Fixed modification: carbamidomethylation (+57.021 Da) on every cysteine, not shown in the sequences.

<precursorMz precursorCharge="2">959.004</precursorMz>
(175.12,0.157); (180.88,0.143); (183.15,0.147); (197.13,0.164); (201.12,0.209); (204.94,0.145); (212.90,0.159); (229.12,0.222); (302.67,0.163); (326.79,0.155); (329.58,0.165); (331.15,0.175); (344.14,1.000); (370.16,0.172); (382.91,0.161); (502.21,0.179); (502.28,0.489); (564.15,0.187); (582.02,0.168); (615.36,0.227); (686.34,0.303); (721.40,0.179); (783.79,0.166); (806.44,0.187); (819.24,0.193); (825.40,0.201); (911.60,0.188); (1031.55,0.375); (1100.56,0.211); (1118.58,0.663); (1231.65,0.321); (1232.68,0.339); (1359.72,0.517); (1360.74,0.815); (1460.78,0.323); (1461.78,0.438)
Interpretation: IDDLTGALSSLSELHAFK - 99%
Modified residues: none
Explained intensity: 53%
Cleavages seen: 9 of 17
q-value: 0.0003
Neutral mass: 1915.993 Da
Order not fixed by the main ion series: I1-D2, G6-A7, S10-E13, H15-K18
Matched peaks: 344.14 b3; 1118.58 y10; 1359.72 y13; 502.28 y4; 1461.78 y14 isotope; 1031.55 y9; 1460.78 y14; 1231.65 y11; 686.34 b7; 615.36 y5; 229.12 b2; 1100.56 y10-H2O; 201.12 a2

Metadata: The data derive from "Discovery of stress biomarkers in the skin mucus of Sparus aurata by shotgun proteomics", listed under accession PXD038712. Sample origin: Sparus aurata. The proteins had been digested by trypsin. These spectra were measured on Q Exactive.